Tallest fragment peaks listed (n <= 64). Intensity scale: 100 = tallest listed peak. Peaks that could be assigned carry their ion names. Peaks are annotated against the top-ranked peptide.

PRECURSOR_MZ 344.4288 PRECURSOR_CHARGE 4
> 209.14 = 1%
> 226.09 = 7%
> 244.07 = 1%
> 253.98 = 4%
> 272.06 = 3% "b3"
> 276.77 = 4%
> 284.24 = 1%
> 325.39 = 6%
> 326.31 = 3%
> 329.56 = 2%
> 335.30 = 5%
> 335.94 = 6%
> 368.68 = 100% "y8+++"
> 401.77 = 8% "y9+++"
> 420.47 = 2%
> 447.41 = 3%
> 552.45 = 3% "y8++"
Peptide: DGVPYRDFLHR
Confidence in the match: very likely, 90%
Mods: none | Molecular formula: C62H91N19O17 | Share of listed intensity explained: 72% | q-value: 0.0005 | Precursor neutral mass: 1373.686 Da | Residues whose order the peaks leave open: D1-G2, P4-R11

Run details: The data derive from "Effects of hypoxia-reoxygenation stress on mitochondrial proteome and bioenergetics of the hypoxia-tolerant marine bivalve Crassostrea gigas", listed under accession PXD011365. This one is from Magallana gigas. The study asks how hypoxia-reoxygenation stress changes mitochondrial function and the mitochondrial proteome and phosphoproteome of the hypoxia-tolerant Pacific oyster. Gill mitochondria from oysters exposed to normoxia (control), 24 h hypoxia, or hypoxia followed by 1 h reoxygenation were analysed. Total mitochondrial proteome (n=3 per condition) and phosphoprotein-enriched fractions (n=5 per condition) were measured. The sample: material: gill mitochondria. Proteins were proteolysed with trypsin. Note that fragmentation was by CID. Expect fragment mass errors of up to 0.5 m/z.